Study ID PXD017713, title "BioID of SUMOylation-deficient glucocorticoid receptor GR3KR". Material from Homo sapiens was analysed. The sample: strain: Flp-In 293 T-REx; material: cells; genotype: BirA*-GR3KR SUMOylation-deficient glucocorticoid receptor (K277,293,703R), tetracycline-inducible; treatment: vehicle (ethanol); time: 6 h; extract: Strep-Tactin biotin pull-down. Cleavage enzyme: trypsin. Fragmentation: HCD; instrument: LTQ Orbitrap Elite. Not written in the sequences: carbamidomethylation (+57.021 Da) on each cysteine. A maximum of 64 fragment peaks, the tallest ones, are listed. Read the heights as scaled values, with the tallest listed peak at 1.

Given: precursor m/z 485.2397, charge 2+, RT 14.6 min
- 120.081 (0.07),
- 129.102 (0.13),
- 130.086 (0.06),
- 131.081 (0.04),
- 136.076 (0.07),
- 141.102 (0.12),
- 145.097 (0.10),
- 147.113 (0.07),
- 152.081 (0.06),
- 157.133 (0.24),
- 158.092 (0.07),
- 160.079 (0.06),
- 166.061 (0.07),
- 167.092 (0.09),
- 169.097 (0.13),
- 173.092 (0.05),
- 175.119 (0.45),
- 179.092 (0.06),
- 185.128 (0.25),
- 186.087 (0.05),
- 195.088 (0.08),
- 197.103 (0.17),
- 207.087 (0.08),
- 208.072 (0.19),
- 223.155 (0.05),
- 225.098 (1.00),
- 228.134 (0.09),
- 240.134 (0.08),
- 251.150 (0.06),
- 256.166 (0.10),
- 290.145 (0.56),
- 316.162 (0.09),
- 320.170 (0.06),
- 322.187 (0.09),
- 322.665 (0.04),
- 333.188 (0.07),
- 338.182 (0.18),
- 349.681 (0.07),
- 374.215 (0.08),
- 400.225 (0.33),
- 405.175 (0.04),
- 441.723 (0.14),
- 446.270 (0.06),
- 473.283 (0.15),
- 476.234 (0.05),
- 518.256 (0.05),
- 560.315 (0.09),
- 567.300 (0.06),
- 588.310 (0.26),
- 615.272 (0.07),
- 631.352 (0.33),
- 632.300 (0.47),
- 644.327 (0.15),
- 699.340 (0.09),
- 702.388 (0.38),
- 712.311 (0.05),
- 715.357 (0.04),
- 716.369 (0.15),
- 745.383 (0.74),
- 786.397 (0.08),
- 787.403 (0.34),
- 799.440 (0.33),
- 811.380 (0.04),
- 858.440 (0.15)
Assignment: SHLNLDDR
Confidence: 0.99
Molecular formula: C39H64N14O15; Monoisotopic mass: 968.4676 Da; Intensity explained: 43%; Protein match: Polynucleotide 5'-hydroxyl-kinase NOL9 (NOL9, Q5SY16); Protein positions: 201-208; Organism: Homo sapiens; Neutral mass: 968.465 Da; Stretches of unproven order: none
Interpreted peaks:
- y1, 175.12
- y2, 290.15
- y3, 405.18
- y4, 518.26
- y5, 632.30
- y6, 745.38
- y7²⁺, 441.72
- b2, 225.10
- b3, 338.18
- y1-NH3, 158.09
- y5-NH3, 615.27
- b2-H2O, 207.09
- b3-H2O, 320.17
- a2, 197.10
- p-H2O²⁺, 476.23
- internal HL-CO, 223.16
- internal LN, 228.13
- internal HL, 251.15